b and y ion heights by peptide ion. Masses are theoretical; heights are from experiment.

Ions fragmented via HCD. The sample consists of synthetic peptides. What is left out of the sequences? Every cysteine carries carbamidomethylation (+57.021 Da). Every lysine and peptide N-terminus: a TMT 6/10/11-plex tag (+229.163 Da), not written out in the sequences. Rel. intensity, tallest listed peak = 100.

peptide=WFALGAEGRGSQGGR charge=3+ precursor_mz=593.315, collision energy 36
175.1190|28 (y1)
289.1619|6 (y3)
387.7019|100 (y8++)
416.2495|23 (b1)
417.2205|4 (y4)
487.7418|4 (y10++)
504.2525|6 (y5)
516.2525|8 (y11++)
561.2739|38 (y6)
563.3179|33 (b2)
572.7945|12 (y12++)
608.3130|19 (y13++)
609.3351|12 (b9++)
634.3550|64 (b3)
681.3618|3 (b11++)
681.8473|60 (y14++)
745.3911|10 (b12++)
747.4391|26 (b4)
773.9019|9 (b13++)
774.3965|14 (y8)
802.4125|33 (b14++)
804.4606|40 (b5)
875.4977|22 (b6)
1004.5403|22 (b7)
1031.4977|3 (y11)

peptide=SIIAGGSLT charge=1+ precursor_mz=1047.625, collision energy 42
317.2022|100 (b1)
430.2863|78 (b2)
543.3704|34 (b3)
614.4075|12 (b4)
671.4290|8 (b5)
728.4504|7 (b6)
815.4824|2 (b7)

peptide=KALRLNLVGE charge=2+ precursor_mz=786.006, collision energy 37
148.0604|14 (y1)
205.0819|14 (y2)
304.1503|7 (y3)
520.8708|18 (b5++)
577.8923|100 (b6++)
587.4281|43 (b1)
634.4344|68 (b7++)
658.4652|14 (b2)
683.9686|64 (b8++)
712.4793|29 (b9++)
771.5493|11 (b3)
800.4625|14 (y7)
913.5466|11 (y8)
984.5837|32 (y9)
1154.7773|7 (b6)

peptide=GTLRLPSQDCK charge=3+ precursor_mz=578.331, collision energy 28
287.1917|2 (b1)
329.2159|11 (b4++)
376.2757|7 (y1)
385.7579|8 (b5++)
388.2393|3 (b2)
390.1996|3 (y4++)
477.8003|3 (b7++)
482.2420|14 (y6++)
501.3234|3 (b3)
536.3064|45 (y2)
538.7840|4 (y7++)
541.8296|6 (b8++)
599.3431|100 (b9++)
651.3333|11 (y3)
673.3766|3 (y9++)
679.3584|2 (b10++)
723.9005|3 (y10++)
779.3919|5 (y4)
866.4240|3 (y5)
963.4767|6 (y6)

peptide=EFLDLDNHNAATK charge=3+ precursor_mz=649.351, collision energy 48
359.2128|100 (b1)
376.2757|51 (y1)
477.3234|39 (y2)
506.2812|54 (b2)
548.3605|24 (y3)
733.4406|10 (y5)
734.3922|72 (b4)
847.4763|6 (b5)
962.5032|25 (b6)
1076.5461|7 (b7)

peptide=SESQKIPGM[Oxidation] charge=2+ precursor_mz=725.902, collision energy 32
166.0532|3 (y1)
223.0747|2 (y2)
317.2022|3 (b1)
320.1275|15 (y3)
433.2115|1 (y4)
446.2448|6 (b2)
509.8003|34 (b5++)
533.2769|2 (b3)
566.3423|100 (b6++)
614.8687|4 (b7++)
643.3795|13 (b8++)
661.3354|7 (b4)
790.4694|1 (y5)
1005.5601|2 (y7)
1018.5933|11 (b5)
1131.6774|15 (b6)

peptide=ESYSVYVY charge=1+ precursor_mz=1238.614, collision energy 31
359.2128|20 (b1)
446.2448|26 (b2)
609.3082|30 (b3)
696.3402|100 (b4)
795.4086|85 (b5)
958.4719|97 (b6)
1057.5403|37 (b7)